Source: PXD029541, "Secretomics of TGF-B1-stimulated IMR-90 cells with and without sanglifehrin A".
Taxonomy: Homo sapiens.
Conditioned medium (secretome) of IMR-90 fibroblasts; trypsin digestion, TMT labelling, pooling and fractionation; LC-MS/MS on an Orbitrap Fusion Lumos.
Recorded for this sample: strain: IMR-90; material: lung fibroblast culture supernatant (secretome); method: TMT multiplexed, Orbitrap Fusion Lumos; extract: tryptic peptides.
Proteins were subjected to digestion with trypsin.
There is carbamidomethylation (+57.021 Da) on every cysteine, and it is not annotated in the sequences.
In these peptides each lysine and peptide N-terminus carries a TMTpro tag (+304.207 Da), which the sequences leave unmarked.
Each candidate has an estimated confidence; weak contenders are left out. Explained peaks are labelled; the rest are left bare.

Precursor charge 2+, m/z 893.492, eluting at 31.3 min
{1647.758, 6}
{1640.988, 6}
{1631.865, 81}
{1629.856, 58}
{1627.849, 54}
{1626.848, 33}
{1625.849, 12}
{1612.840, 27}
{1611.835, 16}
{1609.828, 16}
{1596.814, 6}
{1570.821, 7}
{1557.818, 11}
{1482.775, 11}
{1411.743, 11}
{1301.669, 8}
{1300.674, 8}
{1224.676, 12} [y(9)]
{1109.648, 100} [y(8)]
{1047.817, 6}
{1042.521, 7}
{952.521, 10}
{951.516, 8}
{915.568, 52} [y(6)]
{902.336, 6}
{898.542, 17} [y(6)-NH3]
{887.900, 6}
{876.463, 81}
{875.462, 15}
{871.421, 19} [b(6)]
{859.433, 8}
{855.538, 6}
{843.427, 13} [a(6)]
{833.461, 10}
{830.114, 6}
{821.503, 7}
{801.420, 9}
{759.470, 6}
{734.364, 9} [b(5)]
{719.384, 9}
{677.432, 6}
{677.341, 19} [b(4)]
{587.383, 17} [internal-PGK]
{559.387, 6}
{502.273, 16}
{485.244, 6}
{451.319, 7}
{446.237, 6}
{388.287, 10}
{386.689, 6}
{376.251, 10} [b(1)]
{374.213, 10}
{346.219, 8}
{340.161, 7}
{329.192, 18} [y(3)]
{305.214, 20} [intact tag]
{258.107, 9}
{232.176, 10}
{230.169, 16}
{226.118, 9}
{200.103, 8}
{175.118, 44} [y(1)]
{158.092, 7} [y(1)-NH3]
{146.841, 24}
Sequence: AGEDGHPGKPGR
Estimated probability: 0.99
Modifications: only the fixed ones | Elemental formula: C64[13C]14H126N20[15N]4O23 | Intensity explained: 33% | Backbone bonds with an ion: 7 of 11 | Residues whose order the peaks leave open: G2-E3, P7-K9, P10-G11